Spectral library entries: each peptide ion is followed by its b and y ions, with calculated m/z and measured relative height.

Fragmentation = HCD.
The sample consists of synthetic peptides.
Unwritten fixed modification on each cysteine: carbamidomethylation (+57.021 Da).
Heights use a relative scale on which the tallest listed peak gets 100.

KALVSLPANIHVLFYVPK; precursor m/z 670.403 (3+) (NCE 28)
#1 mz 147.113 abund 8 y1
#2 mz 200.139 abund 11 b2
#3 mz 244.166 abund 100 y2
#4 mz 313.223 abund 9 b3
#5 mz 343.234 abund 7 y3
#6 mz 390.753 abund 1 b8 2+
#7 mz 412.292 abund 17 b4
#8 mz 447.774 abund 1 b9 2+
#9 mz 499.324 abund 3 b5
#10 mz 501.792 abund 16 y8 2+
#11 mz 504.316 abund 3 b10 2+
#12 mz 506.297 abund 4 y4
#13 mz 558.334 abund 2 y9 2+
#14 mz 572.846 abund 36 b11 2+
#15 mz 612.408 abund 14 b6
#16 mz 615.356 abund 3 y10 2+
#17 mz 622.380 abund 31 b12 2+
#18 mz 653.366 abund 7 y5
#19 mz 678.922 abund 20 b13 2+
#20 mz 699.401 abund 66 y12 2+
#21 mz 752.456 abund 26 b14 2+
#22 mz 755.943 abund 15 y13 2+
#23 mz 766.450 abund 22 y6
#24 mz 780.498 abund 4 b8
#25 mz 799.459 abund 41 y14 2+
#26 mz 833.988 abund 47 b15 2+
#27 mz 848.993 abund 29 y15 2+
#28 mz 865.518 abund 19 y7
#29 mz 883.522 abund 39 b16 2+
#30 mz 894.541 abund 13 b9
#31 mz 905.535 abund 22 y16 2+
#32 mz 941.053 abund 15 y17 2+
#33 mz 1002.577 abund 20 y8
#34 mz 1007.625 abund 16 b10
#35 mz 1115.661 abund 3 y9
#36 mz 1229.704 abund 1 y10
#37 mz 1300.741 abund 2 y11
#38 mz 1397.794 abund 18 y12
#39 mz 1597.910 abund 2 y14

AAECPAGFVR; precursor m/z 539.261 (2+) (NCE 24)
#1 mz 143.081 abund 19 b2
#2 mz 175.119 abund 3 y1
#3 mz 272.124 abund 17 b3
#4 mz 274.187 abund 4 y2
#5 mz 323.687 abund 15 y6 2+
#6 mz 403.703 abund 28 y7 2+
#7 mz 421.256 abund 2 y3
#8 mz 432.155 abund 20 b4
#9 mz 468.224 abund 21 y8 2+
#10 mz 478.277 abund 9 y4
#11 mz 503.742 abund 6 y9 2+
#12 mz 529.208 abund 1 b5
#13 mz 549.314 abund 4 y5
#14 mz 600.245 abund 2 b6
#15 mz 646.367 abund 100 y6
#16 mz 804.334 abund 1 b8
#17 mz 806.398 abund 26 y7
#18 mz 903.403 abund 1 b9
#19 mz 935.440 abund 11 y8
#20 mz 1006.477 abund 1 y9

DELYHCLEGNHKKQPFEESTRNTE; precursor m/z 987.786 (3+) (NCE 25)
#1 mz 245.077 abund 22 b2
#2 mz 358.161 abund 25 b3
#3 mz 605.273 abund 11 y10 2+
#4 mz 658.283 abund 19 b5
#5 mz 707.332 abund 9 y6
#6 mz 733.350 abund 11 y12 2+
#7 mz 748.833 abund 43 b12 2+
#8 mz 797.397 abund 20 y13 2+
#9 mz 812.880 abund 49 b13 2+
#10 mz 818.314 abund 8 b6
#11 mz 836.374 abund 7 y7
#12 mz 865.926 abund 14 y14 2+
#13 mz 876.910 abund 100 b14 2+
#14 mz 931.398 abund 6 b7
#15 mz 951.459 abund 36 y16 2+
#16 mz 965.417 abund 7 y8
#17 mz 998.970 abund 8 b16 2+
#18 mz 1015.980 abund 14 y17 2+
#19 mz 1060.440 abund 14 b8
#20 mz 1063.492 abund 11 b17 2+
#21 mz 1072.522 abund 14 y18 2+
#22 mz 1128.013 abund 7 b18 2+
#23 mz 1152.537 abund 48 y19 2+
#24 mz 1209.538 abund 54 y10
#25 mz 1221.067 abund 24 y20 2+
#26 mz 1222.053 abund 13 b20 2+
#27 mz 1337.597 abund 15 y11

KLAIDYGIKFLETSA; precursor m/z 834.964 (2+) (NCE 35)
#1 mz 177.087 abund 67 y2
#2 mz 242.186 abund 57 b2
#3 mz 278.135 abund 33 y3
#4 mz 313.223 abund 53 b3
#5 mz 426.307 abund 49 b4
#6 mz 541.334 abund 53 b5
#7 mz 575.337 abund 26 b10 2+
#8 mz 631.879 abund 10 b11 2+
#9 mz 667.330 abund 5 y6
#10 mz 704.398 abund 26 b6
#11 mz 746.924 abund 7 b13 2+
#12 mz 761.419 abund 45 b7
#13 mz 790.440 abund 5 b14 2+
#14 mz 795.425 abund 38 y7
#15 mz 874.503 abund 100 b8
#16 mz 965.530 abund 15 y9
#17 mz 1002.598 abund 24 b9
#18 mz 1128.594 abund 17 y10
#19 mz 1149.667 abund 13 b10
#20 mz 1243.620 abund 17 y11
#21 mz 1262.751 abund 13 b11
#22 mz 1356.705 abund 5 y12
#23 mz 1391.793 abund 5 b12
#24 mz 1427.742 abund 12 y13

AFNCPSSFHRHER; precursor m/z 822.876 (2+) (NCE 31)
#1 mz 175.119 abund 100 y1
#2 mz 219.113 abund 21 b2
#3 mz 304.162 abund 12 y2
#4 mz 333.156 abund 28 b3
#5 mz 441.220 abund 53 y3
#6 mz 441.228 abund 53 y6 2+
#7 mz 493.186 abund 16 b4
#8 mz 576.786 abund 37 y9 2+
#9 mz 597.322 abund 9 y4
#10 mz 656.802 abund 15 y10 2+
#11 mz 713.823 abund 16 y11 2+
#12 mz 734.380 abund 7 y5
#13 mz 735.820 abund 13 b12 2+
#14 mz 968.481 abund 9 y7
#15 mz 1048.431 abund 11 b9
#16 mz 1152.566 abund 11 y9
#17 mz 1204.532 abund 17 b10
#18 mz 1470.633 abund 55 b12

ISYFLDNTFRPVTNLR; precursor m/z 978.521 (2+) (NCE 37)
#1 mz 175.119 abund 56 y1
#2 mz 201.123 abund 16 b2
#3 mz 288.203 abund 8 y2
#4 mz 364.187 abund 14 b3
#5 mz 402.246 abund 5 y3
#6 mz 501.796 abund 5 y8 2+
#7 mz 503.294 abund 6 y4
#8 mz 511.255 abund 6 b4
#9 mz 552.320 abund 6 y9 2+
#10 mz 609.341 abund 100 y10 2+
#11 mz 666.855 abund 6 y11 2+
#12 mz 699.415 abund 61 y6
#13 mz 723.397 abund 4 y12 2+
#14 mz 796.931 abund 4 y13 2+
#15 mz 878.462 abund 4 y14 2+
#16 mz 921.979 abund 5 y15 2+
#17 mz 1257.626 abund 5 b10
#18 mz 1668.838 abund 3 b14
#19 mz 1781.922 abund 3 b15